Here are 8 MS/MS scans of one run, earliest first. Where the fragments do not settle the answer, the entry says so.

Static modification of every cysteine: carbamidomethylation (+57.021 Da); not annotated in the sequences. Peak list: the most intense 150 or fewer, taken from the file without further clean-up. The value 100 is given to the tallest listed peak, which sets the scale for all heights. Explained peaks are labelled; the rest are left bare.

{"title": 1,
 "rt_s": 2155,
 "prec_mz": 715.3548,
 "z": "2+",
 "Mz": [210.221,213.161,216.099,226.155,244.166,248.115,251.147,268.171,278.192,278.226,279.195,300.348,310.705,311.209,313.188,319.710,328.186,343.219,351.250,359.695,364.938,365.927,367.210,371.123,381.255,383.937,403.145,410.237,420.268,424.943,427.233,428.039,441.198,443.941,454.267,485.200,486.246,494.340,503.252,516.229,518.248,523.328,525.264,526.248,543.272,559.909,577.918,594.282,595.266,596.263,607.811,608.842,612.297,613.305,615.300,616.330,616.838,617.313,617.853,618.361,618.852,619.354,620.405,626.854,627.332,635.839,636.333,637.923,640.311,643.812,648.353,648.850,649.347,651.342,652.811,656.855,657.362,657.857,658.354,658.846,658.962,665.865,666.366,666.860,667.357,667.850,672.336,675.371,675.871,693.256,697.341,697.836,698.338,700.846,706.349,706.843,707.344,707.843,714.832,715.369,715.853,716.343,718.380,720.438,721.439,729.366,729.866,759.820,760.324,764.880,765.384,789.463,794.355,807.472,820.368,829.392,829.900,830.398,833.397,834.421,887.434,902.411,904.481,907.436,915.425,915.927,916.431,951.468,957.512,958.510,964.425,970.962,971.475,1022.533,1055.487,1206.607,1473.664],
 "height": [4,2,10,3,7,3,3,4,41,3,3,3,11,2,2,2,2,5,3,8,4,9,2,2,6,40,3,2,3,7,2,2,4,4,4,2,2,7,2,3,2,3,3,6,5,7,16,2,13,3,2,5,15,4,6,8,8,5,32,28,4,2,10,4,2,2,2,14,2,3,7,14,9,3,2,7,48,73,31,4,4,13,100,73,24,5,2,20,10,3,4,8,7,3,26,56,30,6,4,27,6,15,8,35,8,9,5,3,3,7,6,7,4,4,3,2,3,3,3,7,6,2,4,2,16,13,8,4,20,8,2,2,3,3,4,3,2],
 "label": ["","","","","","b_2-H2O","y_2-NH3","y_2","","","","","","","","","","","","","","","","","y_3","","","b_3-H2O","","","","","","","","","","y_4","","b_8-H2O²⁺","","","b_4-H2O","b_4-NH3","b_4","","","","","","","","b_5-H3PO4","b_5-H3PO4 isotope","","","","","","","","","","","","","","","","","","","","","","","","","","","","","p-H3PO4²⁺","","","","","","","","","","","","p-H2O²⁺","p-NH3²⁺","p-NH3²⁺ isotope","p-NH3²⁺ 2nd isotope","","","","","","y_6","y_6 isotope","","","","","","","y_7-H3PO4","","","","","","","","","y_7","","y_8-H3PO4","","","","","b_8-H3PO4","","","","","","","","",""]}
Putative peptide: QHR[Label:13C(6)]DS[Phospho]PEILSR[Label:13C(6)] (confidence 0.90)
Modified residues: a heavy SILAC label on R3, phosphorylation on S5 and a heavy SILAC label on R11
Backbone bonds with an ion: 5 of 10
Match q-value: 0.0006
Protein's organism: Homo sapiens

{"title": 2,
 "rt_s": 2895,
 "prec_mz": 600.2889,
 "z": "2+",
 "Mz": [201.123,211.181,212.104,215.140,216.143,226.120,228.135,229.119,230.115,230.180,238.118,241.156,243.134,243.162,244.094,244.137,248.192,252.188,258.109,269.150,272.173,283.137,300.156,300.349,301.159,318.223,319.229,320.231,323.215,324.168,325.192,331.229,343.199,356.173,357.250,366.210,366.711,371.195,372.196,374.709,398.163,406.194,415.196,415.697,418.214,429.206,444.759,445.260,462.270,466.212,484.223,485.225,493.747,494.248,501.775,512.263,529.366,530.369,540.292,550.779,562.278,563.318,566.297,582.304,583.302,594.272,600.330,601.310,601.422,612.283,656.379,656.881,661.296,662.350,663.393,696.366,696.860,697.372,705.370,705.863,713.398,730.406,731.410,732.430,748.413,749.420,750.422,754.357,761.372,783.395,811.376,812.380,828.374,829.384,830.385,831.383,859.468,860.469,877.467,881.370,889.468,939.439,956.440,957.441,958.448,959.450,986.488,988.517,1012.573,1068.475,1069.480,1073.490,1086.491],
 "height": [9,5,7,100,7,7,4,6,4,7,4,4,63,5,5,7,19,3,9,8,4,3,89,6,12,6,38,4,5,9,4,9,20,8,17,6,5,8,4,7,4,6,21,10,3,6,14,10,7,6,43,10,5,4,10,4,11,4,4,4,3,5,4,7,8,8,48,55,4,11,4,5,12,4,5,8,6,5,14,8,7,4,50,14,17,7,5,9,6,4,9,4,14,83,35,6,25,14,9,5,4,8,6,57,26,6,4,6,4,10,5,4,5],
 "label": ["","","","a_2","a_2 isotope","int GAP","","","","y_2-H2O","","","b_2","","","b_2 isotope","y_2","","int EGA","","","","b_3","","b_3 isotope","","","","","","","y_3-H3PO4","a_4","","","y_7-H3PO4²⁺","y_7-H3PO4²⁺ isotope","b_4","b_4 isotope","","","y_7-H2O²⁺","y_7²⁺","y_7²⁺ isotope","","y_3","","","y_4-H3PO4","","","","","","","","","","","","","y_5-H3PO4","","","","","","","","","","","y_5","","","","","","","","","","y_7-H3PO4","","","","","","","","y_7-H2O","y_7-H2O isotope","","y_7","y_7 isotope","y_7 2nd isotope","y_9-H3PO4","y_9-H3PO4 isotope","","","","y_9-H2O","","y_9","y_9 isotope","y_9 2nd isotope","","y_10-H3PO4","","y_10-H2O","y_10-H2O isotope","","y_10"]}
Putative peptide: LEGAPATMT[Phospho]PK[Label:2H(4)] (confidence 0.99)
Modified residues: phosphorylation on T9 and a SILAC label on K11
Backbone bonds with an ion: 7 of 10
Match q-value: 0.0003
Protein's organism: Homo sapiens

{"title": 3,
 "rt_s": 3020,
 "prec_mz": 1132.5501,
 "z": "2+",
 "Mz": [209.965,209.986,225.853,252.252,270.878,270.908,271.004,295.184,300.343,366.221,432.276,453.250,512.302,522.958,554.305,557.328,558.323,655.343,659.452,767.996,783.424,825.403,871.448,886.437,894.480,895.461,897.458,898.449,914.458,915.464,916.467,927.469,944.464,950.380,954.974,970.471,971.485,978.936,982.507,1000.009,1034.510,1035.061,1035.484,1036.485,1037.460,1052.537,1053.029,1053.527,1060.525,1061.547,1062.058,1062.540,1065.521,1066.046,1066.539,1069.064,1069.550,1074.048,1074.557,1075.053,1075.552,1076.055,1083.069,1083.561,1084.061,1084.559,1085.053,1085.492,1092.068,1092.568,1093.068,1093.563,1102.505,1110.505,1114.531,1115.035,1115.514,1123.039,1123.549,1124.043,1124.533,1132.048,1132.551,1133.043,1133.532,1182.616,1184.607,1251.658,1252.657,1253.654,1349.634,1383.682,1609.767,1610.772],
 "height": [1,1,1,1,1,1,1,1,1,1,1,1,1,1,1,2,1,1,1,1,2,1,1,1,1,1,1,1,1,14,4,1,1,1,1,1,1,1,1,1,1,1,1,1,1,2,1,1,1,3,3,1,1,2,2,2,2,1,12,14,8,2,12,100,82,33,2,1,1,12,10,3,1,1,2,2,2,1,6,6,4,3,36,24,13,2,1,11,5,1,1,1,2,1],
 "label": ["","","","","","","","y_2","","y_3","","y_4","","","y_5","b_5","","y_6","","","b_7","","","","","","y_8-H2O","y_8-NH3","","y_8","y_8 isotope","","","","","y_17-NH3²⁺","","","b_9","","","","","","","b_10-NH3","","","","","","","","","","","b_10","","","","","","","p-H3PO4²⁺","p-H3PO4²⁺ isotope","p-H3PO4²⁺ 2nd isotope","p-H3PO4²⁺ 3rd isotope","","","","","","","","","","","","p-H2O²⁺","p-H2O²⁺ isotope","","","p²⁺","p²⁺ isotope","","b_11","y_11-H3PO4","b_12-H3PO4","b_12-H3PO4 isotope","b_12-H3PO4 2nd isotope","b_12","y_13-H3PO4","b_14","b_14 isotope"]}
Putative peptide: GHLSR[Label:13C(6)]PEAQSLS[Phospho]PYTTSANR[Label:13C(6)] (confidence 0.90)
Modified residues: a heavy SILAC label on R5, phosphorylation on S12 and a heavy SILAC label on R20
Backbone bonds with an ion: 11 of 19
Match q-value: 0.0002
Protein's organism: Homo sapiens

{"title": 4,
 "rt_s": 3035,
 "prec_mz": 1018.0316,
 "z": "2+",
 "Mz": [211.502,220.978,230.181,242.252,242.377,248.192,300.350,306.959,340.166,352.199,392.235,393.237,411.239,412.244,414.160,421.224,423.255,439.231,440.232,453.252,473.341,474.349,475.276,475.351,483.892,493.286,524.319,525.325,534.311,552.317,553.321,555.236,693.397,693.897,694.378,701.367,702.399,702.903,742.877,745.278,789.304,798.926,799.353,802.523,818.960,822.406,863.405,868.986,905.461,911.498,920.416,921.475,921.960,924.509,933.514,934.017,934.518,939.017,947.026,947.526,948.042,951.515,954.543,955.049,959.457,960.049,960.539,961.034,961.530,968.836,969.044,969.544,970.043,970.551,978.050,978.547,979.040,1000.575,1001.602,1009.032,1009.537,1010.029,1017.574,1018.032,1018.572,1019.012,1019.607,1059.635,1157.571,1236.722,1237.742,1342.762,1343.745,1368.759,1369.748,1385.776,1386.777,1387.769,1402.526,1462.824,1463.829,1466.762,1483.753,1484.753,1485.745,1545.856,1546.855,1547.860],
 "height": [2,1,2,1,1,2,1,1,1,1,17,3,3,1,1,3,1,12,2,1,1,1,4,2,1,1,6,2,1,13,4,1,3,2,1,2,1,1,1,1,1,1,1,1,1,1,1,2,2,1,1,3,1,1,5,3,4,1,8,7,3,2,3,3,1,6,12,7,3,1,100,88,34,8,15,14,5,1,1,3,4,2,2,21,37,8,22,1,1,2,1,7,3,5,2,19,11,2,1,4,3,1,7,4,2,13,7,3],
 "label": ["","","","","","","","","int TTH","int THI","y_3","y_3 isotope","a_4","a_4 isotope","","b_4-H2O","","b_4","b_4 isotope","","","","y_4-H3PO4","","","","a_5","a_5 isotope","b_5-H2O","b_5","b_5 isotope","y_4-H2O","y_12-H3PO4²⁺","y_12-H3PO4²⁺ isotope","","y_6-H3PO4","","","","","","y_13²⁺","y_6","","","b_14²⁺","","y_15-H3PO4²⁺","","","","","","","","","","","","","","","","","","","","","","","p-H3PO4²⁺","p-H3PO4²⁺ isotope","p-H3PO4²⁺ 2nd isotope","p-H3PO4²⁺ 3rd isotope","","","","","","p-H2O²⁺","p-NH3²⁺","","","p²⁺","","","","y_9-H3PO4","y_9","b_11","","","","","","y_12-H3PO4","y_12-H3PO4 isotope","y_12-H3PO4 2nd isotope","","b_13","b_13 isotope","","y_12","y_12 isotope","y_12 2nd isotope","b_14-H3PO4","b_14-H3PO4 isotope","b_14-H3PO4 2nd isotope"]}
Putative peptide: VTTHIPQTPVR[Label:13C(6)]PET[Phospho]PNR[Label:13C(6)] (confidence 0.85)
Modified residues: a heavy SILAC label on R11, phosphorylation on T14 and a heavy SILAC label on R17
Backbone bonds with an ion: 6 of 16
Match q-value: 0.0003
Protein's organism: Homo sapiens

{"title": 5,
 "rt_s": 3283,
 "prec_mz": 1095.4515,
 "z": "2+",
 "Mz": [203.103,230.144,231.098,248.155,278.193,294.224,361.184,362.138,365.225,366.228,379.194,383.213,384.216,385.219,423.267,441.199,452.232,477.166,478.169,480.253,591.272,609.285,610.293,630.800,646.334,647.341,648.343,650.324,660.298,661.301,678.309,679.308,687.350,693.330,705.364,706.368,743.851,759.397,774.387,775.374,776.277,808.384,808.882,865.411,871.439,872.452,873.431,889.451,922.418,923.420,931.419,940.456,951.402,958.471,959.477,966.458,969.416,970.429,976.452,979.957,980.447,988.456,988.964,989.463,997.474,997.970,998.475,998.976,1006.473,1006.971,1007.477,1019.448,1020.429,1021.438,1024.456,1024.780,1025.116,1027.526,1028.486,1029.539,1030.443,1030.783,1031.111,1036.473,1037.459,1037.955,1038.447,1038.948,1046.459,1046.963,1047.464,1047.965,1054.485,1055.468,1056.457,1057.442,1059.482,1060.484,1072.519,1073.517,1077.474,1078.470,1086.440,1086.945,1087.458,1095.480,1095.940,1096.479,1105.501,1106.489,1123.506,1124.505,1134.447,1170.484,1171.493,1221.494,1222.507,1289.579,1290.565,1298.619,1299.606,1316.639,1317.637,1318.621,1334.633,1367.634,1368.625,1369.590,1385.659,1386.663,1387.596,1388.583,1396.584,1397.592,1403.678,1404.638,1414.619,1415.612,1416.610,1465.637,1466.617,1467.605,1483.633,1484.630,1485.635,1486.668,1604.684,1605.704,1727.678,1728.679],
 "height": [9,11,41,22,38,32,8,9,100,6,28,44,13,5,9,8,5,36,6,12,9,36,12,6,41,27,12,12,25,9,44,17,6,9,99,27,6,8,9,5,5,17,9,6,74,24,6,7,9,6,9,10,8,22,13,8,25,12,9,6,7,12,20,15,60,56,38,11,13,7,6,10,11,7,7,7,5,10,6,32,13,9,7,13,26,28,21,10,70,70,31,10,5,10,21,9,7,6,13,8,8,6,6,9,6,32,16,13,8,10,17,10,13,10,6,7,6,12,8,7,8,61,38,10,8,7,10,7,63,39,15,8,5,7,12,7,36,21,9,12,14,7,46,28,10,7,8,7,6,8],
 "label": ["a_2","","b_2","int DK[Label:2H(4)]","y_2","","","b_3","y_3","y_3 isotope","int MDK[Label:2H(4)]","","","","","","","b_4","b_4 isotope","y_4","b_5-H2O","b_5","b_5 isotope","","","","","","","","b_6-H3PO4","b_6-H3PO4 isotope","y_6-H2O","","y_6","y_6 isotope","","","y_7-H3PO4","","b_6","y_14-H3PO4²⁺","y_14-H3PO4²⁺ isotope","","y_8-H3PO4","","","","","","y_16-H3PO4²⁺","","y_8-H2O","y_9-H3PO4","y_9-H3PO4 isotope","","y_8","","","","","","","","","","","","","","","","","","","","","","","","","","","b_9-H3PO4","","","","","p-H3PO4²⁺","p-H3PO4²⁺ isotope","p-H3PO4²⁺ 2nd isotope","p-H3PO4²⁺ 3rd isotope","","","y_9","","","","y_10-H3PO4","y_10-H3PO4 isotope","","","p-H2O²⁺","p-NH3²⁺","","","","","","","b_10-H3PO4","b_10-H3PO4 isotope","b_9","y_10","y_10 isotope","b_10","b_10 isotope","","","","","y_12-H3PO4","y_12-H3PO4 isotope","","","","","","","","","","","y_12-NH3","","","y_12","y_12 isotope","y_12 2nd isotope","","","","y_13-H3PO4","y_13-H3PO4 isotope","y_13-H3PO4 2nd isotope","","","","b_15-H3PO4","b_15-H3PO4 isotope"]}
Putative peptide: TEMDK[Label:2H(4)]S[Phospho]PFNSPS[Phospho]PQDSPR[Label:13C(6)] (confidence 0.99)
Modified residues: a SILAC label on K5, phosphorylation on S6, phosphorylation on S12 and a heavy SILAC label on R18
Backbone bonds with an ion: 12 of 17
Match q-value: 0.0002
Protein's organism: Homo sapiens

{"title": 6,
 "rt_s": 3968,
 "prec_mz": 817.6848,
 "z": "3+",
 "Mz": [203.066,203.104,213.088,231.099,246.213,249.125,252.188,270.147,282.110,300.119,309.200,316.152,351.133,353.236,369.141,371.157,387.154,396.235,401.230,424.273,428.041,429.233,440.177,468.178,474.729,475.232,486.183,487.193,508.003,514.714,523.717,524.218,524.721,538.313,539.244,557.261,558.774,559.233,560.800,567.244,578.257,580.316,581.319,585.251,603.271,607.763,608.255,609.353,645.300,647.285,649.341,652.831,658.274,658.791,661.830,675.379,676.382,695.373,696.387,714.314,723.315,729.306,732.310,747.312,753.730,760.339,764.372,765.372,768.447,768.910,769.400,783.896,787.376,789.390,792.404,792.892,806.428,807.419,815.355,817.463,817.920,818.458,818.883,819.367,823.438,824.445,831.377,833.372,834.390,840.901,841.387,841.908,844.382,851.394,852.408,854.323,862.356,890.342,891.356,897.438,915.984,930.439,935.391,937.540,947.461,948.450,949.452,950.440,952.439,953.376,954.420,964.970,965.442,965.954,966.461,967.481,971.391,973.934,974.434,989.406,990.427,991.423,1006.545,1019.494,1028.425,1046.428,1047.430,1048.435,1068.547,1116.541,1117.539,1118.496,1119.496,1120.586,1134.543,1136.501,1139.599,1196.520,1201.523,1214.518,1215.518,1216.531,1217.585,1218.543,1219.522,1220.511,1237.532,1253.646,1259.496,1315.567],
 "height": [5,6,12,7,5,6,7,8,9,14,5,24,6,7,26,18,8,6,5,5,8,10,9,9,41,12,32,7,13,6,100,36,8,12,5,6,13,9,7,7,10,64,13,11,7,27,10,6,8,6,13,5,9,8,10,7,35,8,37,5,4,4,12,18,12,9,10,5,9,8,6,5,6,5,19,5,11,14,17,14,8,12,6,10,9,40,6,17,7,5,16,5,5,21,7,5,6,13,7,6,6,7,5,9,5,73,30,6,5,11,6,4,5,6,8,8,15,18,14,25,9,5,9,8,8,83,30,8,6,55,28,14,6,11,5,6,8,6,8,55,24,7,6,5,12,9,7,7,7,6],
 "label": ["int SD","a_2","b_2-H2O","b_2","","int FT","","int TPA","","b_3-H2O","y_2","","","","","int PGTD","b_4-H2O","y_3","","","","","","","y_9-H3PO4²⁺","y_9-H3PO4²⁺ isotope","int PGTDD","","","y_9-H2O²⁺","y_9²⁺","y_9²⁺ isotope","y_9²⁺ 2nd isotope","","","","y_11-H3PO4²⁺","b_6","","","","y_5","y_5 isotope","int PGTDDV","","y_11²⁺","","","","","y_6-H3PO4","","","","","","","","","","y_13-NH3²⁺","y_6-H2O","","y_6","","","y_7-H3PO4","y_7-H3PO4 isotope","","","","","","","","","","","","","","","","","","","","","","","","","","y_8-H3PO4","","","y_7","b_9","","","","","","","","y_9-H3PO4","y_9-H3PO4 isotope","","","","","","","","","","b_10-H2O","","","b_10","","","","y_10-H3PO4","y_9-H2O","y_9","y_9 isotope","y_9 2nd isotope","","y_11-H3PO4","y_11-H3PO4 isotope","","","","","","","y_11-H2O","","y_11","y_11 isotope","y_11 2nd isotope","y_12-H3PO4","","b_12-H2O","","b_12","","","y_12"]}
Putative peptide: ETSSPGTDDVFTPAPSDS[Phospho]PSSQR[Label:13C(6)] (confidence 0.98)
Modified residues: phosphorylation on S18 and a heavy SILAC label on R23
Backbone bonds with an ion: 12 of 22
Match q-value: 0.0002
Protein's organism: Homo sapiens

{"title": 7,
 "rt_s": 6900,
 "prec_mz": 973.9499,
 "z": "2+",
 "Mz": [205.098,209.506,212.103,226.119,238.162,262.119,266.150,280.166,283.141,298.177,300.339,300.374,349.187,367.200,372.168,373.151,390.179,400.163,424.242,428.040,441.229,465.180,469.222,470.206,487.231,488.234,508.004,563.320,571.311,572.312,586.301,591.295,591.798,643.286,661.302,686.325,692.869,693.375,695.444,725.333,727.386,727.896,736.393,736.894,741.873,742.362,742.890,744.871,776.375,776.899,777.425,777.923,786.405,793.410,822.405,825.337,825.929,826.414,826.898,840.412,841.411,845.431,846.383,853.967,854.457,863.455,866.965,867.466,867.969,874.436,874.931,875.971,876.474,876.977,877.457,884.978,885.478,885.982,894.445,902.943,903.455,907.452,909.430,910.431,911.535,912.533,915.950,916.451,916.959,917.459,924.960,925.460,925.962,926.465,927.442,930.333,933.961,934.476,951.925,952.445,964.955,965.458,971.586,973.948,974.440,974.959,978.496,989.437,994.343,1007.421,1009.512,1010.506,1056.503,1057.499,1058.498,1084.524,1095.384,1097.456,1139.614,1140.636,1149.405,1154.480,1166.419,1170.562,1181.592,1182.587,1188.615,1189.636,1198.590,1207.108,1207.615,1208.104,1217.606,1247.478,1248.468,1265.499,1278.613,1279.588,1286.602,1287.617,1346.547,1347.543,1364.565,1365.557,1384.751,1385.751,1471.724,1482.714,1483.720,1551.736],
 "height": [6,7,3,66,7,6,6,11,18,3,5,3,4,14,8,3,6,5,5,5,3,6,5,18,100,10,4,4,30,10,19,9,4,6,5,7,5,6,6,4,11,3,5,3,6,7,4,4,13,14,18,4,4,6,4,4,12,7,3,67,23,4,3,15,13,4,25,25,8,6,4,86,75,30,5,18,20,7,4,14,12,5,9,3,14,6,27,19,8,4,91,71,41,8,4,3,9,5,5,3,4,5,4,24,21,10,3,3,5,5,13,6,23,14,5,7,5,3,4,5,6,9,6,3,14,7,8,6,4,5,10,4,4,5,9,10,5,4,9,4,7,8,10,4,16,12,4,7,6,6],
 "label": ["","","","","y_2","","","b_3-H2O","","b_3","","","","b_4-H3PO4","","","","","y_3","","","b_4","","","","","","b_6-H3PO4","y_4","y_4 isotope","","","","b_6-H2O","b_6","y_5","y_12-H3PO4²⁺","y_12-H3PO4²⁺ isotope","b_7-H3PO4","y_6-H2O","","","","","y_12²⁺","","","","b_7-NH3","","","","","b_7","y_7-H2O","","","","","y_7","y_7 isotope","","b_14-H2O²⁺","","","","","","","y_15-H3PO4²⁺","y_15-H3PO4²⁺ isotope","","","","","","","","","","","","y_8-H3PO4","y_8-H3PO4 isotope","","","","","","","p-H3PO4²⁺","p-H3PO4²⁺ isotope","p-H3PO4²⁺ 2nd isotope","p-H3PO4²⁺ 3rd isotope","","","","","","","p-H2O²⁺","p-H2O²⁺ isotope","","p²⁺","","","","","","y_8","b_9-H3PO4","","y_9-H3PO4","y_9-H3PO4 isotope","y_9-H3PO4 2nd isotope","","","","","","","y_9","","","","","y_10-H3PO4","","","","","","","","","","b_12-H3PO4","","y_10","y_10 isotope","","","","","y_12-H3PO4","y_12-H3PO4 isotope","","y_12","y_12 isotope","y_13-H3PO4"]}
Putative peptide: TPVS[Phospho]PVK[Label:2H(4)]FS[Phospho]PGDFWGR[Label:13C(6)] (confidence 0.90); or T[Phospho]PVSPVK[Label:2H(4)]FS[Phospho]PGDFWGR[Label:13C(6)] (confidence 0.10)
Localization is not certain.
Modified residues: phosphorylation on S4, a SILAC label on K7, phosphorylation on S9 and a heavy SILAC label on R16
Backbone bonds with an ion: 10 of 15
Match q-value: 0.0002
Protein's organism: Homo sapiens

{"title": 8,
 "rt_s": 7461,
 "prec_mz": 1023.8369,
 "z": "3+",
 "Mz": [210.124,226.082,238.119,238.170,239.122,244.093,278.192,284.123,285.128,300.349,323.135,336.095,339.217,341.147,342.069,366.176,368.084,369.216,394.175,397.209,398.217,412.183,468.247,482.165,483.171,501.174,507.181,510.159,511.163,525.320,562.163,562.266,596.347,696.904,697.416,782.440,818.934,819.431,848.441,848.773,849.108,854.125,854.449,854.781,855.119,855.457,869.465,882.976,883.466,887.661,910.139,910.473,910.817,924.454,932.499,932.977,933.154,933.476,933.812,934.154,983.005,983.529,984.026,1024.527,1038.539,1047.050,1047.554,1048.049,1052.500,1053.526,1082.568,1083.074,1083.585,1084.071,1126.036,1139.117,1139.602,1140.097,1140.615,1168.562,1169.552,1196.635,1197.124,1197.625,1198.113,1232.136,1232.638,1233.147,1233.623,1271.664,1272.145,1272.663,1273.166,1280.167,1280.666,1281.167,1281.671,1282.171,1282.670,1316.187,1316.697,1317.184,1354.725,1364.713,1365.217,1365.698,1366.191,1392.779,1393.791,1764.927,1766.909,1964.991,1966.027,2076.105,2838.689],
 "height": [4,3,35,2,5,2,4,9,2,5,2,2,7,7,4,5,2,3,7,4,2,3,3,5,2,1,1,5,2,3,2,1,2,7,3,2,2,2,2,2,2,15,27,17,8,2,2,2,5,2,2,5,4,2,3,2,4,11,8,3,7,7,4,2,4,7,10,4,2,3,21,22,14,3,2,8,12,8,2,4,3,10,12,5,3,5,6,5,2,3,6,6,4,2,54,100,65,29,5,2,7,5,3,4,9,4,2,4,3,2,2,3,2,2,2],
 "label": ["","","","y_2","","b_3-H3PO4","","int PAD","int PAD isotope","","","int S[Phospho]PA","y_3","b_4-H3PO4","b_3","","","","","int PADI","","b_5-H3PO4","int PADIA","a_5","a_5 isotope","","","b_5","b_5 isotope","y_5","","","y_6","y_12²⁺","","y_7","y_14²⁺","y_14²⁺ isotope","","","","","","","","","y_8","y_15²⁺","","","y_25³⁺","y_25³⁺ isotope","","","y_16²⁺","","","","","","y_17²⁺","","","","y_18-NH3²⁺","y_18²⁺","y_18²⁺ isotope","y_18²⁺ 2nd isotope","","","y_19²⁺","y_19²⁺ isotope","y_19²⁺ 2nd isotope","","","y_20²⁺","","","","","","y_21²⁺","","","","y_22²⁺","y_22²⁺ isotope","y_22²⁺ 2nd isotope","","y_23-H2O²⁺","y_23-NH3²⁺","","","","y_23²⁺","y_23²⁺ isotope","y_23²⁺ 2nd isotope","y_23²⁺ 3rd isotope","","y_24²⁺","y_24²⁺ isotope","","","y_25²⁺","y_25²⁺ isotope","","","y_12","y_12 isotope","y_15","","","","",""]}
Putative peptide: SSS[Phospho]PAPADIAQTVQEDLR[Label:13C(6)]TFSWASVTSK[Label:2H(4)] (confidence 0.60); or S[Phospho]SSPAPADIAQTVQEDLR[Label:13C(6)]TFSWASVTSK[Label:2H(4)] (confidence 0.20); or SS[Phospho]SPAPADIAQTVQEDLR[Label:13C(6)]TFSWASVTSK[Label:2H(4)] (confidence 0.15)
Localization is not certain.
Protein's organism: Homo sapiens

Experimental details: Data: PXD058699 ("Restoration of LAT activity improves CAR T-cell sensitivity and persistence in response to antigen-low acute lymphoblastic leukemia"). The sample was prepared from Homo sapiens. Sample details: strain: Jurkat (CD22BBz CAR clone) co-incubated with NALM6; material: cells; time: 15 min co-incubation; extract: phosphopeptides (TiO2 and Fe-NTA enrichment); fraction: high pH fraction 11. Protease used: trypsin. Fragmentation: HCD; instrument: Q Exactive HF-X.